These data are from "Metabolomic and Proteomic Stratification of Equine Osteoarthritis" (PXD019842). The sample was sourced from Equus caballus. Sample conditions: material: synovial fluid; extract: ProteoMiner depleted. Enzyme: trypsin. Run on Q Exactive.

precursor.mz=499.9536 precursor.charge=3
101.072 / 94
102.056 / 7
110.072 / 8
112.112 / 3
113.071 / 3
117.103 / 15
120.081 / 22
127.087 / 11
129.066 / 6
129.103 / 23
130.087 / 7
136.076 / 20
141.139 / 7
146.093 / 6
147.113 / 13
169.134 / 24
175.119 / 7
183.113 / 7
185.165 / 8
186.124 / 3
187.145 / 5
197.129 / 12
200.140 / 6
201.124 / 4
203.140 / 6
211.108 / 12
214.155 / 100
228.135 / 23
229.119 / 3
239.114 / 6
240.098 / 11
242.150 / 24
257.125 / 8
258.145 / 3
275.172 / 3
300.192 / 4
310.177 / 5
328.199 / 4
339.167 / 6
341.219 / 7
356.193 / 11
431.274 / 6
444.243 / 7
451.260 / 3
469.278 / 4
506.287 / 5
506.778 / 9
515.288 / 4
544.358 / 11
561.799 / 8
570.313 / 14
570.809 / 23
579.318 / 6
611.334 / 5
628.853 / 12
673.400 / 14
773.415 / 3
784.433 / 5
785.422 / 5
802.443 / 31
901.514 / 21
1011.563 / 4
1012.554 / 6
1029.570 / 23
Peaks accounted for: 147.113 -> y1+, 275.172 -> y2+, 431.274 -> y3+, 544.358 -> y4+, 673.400 -> y5+, 802.443 -> y6+, 901.514 -> y7+, 451.260 -> y7++, 1029.570 -> y8+, 515.288 -> y8++, 579.318 -> y9++, 628.853 -> y10++, 129.066 -> b1+, 242.150 -> b2+, 341.219 -> b3+, 469.278 -> b4+, 129.103 -> y1-H2O+, 130.087 -> y1-NH3+, 258.145 -> y2-NH3+, 328.199 -> y5-H2O++, 784.433 -> y6-H2O+, 785.422 -> y6-NH3+, 1011.563 -> y8-H2O+, 1012.554 -> y8-NH3+, 506.287 -> y8-H2O++, 506.778 -> y8-NH3++, 570.313 -> y9-H2O++, 570.809 -> y9-NH3++, 101.072 -> a1+, 214.155 -> a2+, 200.140 -> internal VQ-CO, 201.124 -> internal VE-CO, 211.108 -> internal VE-H2O, 228.135 -> internal VQ, 229.119 -> internal VE, 257.125 -> internal QQ, 356.193 -> internal VQQ, 102.056 -> immonium E
Match: (cam)-ALVQQVEELRQK (0.85)
Monoisotopic mass: 1496.8311 Da; Precursor error: +5.3 ppm; Share of listed intensity explained: 72%; Cleavages seen: 11 of 11; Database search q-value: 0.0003; Species: Equus caballus; Measured neutral mass: 1496.839 Da; Order taken from the database: none